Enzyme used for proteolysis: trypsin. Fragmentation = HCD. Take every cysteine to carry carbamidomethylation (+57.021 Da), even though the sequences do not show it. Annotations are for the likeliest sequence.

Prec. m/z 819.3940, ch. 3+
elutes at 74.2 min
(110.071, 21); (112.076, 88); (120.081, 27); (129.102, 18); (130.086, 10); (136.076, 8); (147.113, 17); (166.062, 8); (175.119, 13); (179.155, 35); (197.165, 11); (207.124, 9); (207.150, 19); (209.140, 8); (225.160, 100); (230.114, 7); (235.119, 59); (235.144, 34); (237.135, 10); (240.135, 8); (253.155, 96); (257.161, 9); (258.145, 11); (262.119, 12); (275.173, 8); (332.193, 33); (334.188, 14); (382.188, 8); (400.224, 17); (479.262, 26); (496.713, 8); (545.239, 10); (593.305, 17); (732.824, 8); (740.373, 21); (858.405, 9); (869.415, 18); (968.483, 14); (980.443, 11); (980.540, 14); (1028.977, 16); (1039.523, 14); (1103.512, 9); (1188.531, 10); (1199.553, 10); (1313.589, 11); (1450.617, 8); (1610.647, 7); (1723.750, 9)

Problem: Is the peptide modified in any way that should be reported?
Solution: Yes, it has acetylation on the N-terminus.

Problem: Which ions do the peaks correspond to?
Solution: 147.11 -> y1, 275.17 -> y2, 332.19 -> y3, 479.26 -> y4, 240.14 -> y4++, 593.31 -> y5, 740.37 -> y6, 869.42 -> y7, 968.48 -> y8, 1039.52 -> y9, 1199.55 -> y10, 1313.59 -> y11, 980.44 -> y16++, 1028.98 -> y17++, 253.16 -> b2, 400.22 -> b3, 129.10 -> y1-H2O, 130.09 -> y1-NH3, 257.16 -> y2-H2O, 258.15 -> y2-NH3, 235.14 -> b2-H2O, 112.08 -> a1, 225.16 -> a2, 207.12 -> internal-PH-CO, 209.14 -> internal-HV-CO, 235.12 -> internal-PH, 237.14 -> internal-HV, 262.12 -> internal-FN, 334.19 -> internal-PHV, 382.19 -> internal-FPH, 110.07 -> immonium H, 120.08 -> immonium F

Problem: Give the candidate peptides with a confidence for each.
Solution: [Acetyl]-PLFPHVLCHNCAVEFNFGQK
Est. probability: 99%

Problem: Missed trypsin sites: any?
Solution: No site was missed.

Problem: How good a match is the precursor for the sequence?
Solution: The mass error is +1.5 ppm, as the calculated m/z is 819.3928.

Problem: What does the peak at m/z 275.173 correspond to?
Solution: What appears at m/z 275.173 is y2, namely the last 2 residues (QK), charge 1+.